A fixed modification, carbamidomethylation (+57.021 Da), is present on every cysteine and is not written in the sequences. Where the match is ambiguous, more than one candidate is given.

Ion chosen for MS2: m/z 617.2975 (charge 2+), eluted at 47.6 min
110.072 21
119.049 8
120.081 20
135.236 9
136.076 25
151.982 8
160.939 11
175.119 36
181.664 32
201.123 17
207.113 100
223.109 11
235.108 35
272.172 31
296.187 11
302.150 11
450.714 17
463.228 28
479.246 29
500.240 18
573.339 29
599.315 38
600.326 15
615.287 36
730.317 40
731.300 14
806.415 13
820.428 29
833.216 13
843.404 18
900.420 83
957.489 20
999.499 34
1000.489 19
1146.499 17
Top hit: SFVGLDSHESR
Confidence: 99%
Formula: C52H80N16O19
Monoisotopic mass: 1232.5786 Da
Cleavages seen: 6 of 10
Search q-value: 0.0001
Protein match: Alpha-ketoglutarate-dependent sulfate ester dioxygenase (Rv3406, P9WKZ1)
Location: 206-216
Species: Mycobacterium tuberculosis
Residues the ladder does not order: S1-F2, G4-L5, S7-H8, E9-S10
Peak assignments: imm H (110.072) | imm F (120.081) | y1 (175.119) | a2 (207.113) | b2 (235.108) | y8(2+) (450.714) | y5 (615.287) | y6 (730.317) | b8 (843.404) | y8 (900.420) | y9 (999.499)

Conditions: Sample source (organism): Mycobacterium tuberculosis H37Rv. The digest was prepared with trypsin. These spectra were measured on Orbitrap Eclipse.